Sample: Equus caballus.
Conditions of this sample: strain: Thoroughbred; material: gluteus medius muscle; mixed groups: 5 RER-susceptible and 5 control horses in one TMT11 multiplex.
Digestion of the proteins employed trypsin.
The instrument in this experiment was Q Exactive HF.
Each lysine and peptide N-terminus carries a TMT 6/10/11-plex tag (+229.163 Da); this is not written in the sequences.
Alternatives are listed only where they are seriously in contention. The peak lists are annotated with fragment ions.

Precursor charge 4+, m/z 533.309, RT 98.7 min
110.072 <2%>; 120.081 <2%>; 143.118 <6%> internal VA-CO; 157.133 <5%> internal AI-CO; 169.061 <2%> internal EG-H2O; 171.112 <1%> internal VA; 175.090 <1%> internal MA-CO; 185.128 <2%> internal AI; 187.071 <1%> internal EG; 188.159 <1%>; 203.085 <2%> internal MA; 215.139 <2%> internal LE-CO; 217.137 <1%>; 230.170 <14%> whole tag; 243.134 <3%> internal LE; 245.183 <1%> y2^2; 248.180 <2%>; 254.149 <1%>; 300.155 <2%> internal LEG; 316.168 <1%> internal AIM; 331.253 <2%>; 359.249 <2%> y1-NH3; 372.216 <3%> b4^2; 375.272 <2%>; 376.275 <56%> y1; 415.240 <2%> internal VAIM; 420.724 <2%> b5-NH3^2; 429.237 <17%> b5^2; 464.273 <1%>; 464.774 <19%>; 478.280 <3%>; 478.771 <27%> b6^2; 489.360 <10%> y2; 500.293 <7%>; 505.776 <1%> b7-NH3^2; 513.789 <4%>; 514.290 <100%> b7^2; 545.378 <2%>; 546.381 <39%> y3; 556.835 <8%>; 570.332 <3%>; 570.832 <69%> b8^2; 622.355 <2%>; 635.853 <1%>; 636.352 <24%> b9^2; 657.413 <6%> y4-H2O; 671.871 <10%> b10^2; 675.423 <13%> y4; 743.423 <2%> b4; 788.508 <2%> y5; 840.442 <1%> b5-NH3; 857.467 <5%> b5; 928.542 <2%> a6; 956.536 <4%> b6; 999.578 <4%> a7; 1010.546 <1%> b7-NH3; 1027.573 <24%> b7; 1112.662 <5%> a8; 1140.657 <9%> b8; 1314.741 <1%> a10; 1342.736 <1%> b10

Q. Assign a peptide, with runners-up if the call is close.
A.
- REVENVAIMALEGLK [0.99]

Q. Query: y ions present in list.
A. y1, y2, y3, y4 and y5.

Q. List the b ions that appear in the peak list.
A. b4, b5, b6, b7, b8, b9 and b10.